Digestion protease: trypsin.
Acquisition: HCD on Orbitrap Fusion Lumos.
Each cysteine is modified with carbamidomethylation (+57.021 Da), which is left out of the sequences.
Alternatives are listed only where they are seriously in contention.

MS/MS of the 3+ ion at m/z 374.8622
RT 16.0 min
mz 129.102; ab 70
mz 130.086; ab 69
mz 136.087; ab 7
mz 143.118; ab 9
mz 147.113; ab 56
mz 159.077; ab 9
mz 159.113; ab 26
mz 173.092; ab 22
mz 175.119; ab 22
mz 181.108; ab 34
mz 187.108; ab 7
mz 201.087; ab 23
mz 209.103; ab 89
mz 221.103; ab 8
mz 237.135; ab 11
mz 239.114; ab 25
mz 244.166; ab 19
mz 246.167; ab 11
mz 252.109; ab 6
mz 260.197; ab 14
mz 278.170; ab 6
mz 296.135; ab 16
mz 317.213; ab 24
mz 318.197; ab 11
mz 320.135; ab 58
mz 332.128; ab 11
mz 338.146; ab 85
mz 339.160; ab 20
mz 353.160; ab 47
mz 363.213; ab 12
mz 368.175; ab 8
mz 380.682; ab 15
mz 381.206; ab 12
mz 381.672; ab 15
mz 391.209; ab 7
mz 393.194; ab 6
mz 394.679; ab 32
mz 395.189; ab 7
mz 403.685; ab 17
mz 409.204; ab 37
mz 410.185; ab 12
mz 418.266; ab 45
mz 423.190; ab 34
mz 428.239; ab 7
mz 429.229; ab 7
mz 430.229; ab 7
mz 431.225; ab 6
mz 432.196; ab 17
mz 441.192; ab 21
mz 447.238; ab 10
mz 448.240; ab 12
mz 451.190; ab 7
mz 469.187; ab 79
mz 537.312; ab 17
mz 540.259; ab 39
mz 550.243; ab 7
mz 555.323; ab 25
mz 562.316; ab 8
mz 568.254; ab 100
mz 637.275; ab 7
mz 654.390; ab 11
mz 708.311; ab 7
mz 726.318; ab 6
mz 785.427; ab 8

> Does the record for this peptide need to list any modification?
The answer is no.

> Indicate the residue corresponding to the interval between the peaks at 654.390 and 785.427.
The separation is 131.037, consistent with methionine (M) at residue mass 131.040.

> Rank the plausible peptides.
HAEMVHTGLK
Estimated confidence: 99%
Other contenders: none

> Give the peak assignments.
m/z 568.254: b5
m/z 209.103: b2
m/z 338.146: b3
m/z 469.187: b4
m/z 129.102: y1-H2O
m/z 130.086: y1-NH3
m/z 320.135: b3-H2O
m/z 147.113: y1
m/z 353.160: b6++
m/z 418.266: y4
m/z 540.259: a5
m/z 181.108: a2
m/z 423.190: b8-H2O++
m/z 394.679: b7-H2O++
m/z 159.113: y3++
m/z 555.323: y5
m/z 239.114: int. HT
m/z 201.087: int. AE
m/z 173.092: int. AE-CO
m/z 441.192: a4
m/z 537.312: y5-H2O
m/z 432.196: b8++
m/z 403.685: b7++
m/z 296.135: int. HTG
m/z 260.197: y2
m/z 332.128: int. AEM
m/z 237.135: int. VH
m/z 654.390: y6
m/z 159.077: int. TG
m/z 785.427: y7
m/z 368.175: int. MVH
m/z 221.103: int. HT-H2O
m/z 550.243: b5-H2O

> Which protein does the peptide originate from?
Adenylyl cyclase-associated protein 1 (Cap1, P40124), residues 71 to 80.